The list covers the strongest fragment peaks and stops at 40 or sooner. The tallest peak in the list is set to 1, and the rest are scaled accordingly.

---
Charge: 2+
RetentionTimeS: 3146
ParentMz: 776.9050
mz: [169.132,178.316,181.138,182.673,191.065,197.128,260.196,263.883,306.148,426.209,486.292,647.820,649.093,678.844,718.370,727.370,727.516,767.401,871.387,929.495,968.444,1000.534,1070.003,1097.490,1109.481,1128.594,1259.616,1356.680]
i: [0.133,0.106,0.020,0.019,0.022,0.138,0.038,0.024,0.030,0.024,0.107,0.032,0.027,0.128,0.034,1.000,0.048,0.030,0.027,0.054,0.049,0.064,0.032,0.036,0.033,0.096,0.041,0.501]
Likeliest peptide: VPPMGAASAGVEPELK
Reliability: 99%
Modifications: none
Calculated monoisotopic mass: 1551.7967 Da
Mass error: -0.8 ppm
Intensity explained: 81%
Bonds covered: 8 of 15
Residues whose order the peaks leave open: G5-A6, S8-E12, P13-E14, L15-K16
Fragment assignments: 260.196 [y2], 486.292 [y4], 929.495 [y9], 1000.534 [y10], 1128.594 [y12], 1259.616 [y13], 1356.680 [y14], 678.844 [y14++], 727.370 [y15++], 197.128 [b2], 718.370 [y15-H2O++], 169.132 [a2]

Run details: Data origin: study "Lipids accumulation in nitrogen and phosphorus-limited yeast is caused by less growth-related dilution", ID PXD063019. Species listed for the study: Yarrowia lipolytica and Rhodotorula toruloides. The proteins underwent trypsin digestion. Note that fragmentation was by HCD.